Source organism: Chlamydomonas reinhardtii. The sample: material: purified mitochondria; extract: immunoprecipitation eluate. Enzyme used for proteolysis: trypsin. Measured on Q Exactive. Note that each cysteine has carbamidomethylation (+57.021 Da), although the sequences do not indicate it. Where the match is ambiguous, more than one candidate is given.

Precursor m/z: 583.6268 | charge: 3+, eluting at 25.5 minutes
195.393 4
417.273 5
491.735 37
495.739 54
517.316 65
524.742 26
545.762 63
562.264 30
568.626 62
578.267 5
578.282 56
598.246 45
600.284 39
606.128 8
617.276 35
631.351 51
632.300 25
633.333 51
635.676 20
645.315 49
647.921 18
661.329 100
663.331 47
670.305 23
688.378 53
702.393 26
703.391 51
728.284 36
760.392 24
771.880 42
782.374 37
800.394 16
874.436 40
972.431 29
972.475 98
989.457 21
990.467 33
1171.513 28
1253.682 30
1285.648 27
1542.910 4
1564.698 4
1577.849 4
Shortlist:
* DKFGNVVDGDANTIQR [high]
Chemical formula: C73H117N23O27 | Calculated monoisotopic mass: 1747.8489 Da | Precursor error: +5.5 ppm | Bond coverage: 7 of 15 | Source protein: Tim44-like domain-containing protein (CHLRE_16g660800v5, A0A2K3CTI6) | Location: 352-367 | Precursor neutral mass: 1747.859 Da
Assignments: y4 517.316, y5 631.351, y6 702.393, y8 874.436, y9 989.457, b5 562.264, b6 661.329, b7 760.392, y7-NH3 800.394, y9-NH3 972.431, a6 633.333